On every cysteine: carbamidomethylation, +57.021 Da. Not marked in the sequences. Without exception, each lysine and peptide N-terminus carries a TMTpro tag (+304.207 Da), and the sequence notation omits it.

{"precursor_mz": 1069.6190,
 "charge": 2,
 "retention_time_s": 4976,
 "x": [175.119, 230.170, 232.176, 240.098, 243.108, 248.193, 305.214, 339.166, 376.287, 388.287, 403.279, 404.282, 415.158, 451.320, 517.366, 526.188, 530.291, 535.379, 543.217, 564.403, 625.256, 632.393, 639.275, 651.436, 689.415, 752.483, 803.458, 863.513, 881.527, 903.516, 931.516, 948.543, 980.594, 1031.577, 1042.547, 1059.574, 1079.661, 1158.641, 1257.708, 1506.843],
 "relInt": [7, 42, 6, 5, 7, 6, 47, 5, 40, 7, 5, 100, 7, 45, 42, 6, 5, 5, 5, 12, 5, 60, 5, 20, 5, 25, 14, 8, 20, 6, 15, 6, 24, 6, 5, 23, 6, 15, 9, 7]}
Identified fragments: 243.108 -> int. NQ | 305.214 -> whole tag | 376.287 -> a1 | 404.282 -> b1 | 415.158 -> int. N[+0.9840]GNQ | 451.320 -> y1 | 517.366 -> b2 | 564.403 -> y2 | 632.393 -> b3 | 651.436 -> y3 | 689.415 -> b4 | 752.483 -> y4 | 803.458 -> b5 | 863.513 -> y5-H2O | 881.527 -> y5 | 903.516 -> a6 | 931.516 -> b6 | 980.594 -> y6 | 1031.577 -> a7 | 1042.547 -> b7-NH3 | 1059.574 -> b7 | 1079.661 -> y7 | 1158.641 -> b8 | 1257.708 -> b9 | 1506.843 -> y11
Interpretation: VLN[+0.9840]GNQQVVETSLK (99%)
Mods: deamidation on N3 | Elemental formula: C81[13C]14H162N20[15N]4O30 | Calculated mass: 2137.2240 Da | Mass error: -0.2 ppm | Matched intensity: 82% | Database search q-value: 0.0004 | Order not fixed by the main ion series: none

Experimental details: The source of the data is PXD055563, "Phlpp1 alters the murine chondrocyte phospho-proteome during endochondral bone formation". Origin (species): Mus musculus. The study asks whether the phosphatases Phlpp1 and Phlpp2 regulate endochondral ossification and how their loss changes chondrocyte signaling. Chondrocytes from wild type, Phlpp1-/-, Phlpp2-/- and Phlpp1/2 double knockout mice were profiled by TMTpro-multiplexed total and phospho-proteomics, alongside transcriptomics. Protease for the digest: trypsin. The instrument used was Orbitrap Fusion Lumos.